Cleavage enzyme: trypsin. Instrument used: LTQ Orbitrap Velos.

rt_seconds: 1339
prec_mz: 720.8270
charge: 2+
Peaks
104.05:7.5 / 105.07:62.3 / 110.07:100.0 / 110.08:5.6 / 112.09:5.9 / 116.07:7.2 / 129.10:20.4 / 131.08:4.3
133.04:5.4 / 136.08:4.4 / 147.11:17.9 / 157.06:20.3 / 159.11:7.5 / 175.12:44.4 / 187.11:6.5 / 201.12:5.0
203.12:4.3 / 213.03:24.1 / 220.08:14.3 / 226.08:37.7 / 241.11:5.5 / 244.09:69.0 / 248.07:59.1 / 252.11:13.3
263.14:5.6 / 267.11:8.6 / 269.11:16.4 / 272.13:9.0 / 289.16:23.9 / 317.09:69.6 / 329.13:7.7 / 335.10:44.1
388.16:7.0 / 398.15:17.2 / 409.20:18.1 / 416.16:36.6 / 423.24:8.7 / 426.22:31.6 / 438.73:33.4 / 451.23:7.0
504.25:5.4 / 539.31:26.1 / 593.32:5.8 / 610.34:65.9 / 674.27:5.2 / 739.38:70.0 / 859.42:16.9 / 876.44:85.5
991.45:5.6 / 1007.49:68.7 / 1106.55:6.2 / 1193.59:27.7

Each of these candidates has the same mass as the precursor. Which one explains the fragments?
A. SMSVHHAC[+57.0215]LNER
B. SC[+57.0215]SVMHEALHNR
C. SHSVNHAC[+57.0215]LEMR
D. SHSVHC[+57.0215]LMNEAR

B (SC[+57.0215]SVMHEALHNR). How many b and y ions does each candidate match? 1 for A, 15 for B, 1 for C and 1 for D.

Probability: 0.99
Peaks accounted for:
m/z 110.07: Imm-H
m/z 876.44: y7
m/z 739.38: y6
m/z 317.09: b3-H2O
m/z 1007.49: y8
m/z 610.34: y5
m/z 248.07: b2
m/z 175.12: y1
m/z 335.10: b3
m/z 416.16: b7²⁺
m/z 438.73: y7²⁺
m/z 426.22: y3
m/z 1193.59: y10
m/z 539.31: y4
m/z 289.16: y2
m/z 409.20: y3-NH3
m/z 398.15: internal MHE
m/z 859.42: y7-NH3
m/z 269.11: internal MH
m/z 220.08: a2
m/z 252.11: internal HN
m/z 272.13: y2-NH3
m/z 267.11: internal HE
m/z 104.05: Imm-M
m/z 159.11: internal SV-CO
m/z 451.23: internal HEAL
m/z 187.11: internal SV
m/z 1106.55: y9
m/z 112.09: Imm-R-NH3
m/z 593.32: y5-NH3
m/z 241.11: internal MH-CO
m/z 133.04: Imm-C(cam)
m/z 504.25: y8²⁺